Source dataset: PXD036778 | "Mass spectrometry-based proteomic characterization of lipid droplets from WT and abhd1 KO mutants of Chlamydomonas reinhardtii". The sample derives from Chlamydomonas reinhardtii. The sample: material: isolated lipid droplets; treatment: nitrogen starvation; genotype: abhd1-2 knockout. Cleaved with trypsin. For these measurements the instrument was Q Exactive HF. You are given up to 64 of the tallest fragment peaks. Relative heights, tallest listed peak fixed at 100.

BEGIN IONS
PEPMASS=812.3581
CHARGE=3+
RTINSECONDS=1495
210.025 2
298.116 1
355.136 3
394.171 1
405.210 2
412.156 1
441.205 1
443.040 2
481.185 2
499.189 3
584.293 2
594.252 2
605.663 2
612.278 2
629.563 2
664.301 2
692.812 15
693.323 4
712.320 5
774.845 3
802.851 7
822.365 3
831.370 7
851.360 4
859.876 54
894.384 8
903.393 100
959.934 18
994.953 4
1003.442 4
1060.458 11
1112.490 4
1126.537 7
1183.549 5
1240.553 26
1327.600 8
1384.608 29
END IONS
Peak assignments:
  405.210 y5+
  712.320 y8+
  1126.537 y13+
  1183.549 y14+
  1240.553 y15+
  1327.600 y16+
  664.301 y16++
  1384.608 y17+
  692.812 y17++
  802.851 y19++
  859.876 y21++
  903.393 y22++
  959.934 y23++
  1003.442 y24++
  1060.458 y26++
  831.370 b12+
  822.365 y20-H2O++
  851.360 y21-NH3++
  894.384 y22-H2O++
  994.953 y24-NH3++
  298.116 b5-H2O+
  355.136 b6-H2O+
  412.156 b7-H2O+
  499.189 b8-H2O+
  612.278 b9-H2O+
Candidates, best first:
1. GGSGGGGSISGGGYGSGGGSGGRYGSGGGSK (confidence 90%)
Chemical formula: C95H147N35O41
Error: +1.3 ppm
Share of listed intensity explained: 92%
From protein: Keratin, type II cytoskeletal 2 epidermal (KRT2, P35908)
Protein positions: 550-580
Taxon: Homo sapiens
Neutral mass: 2434.052 Da
Stretches of unproven order: G1-G5, G13-Y14, G19-R23, Y24-S26, G27-K31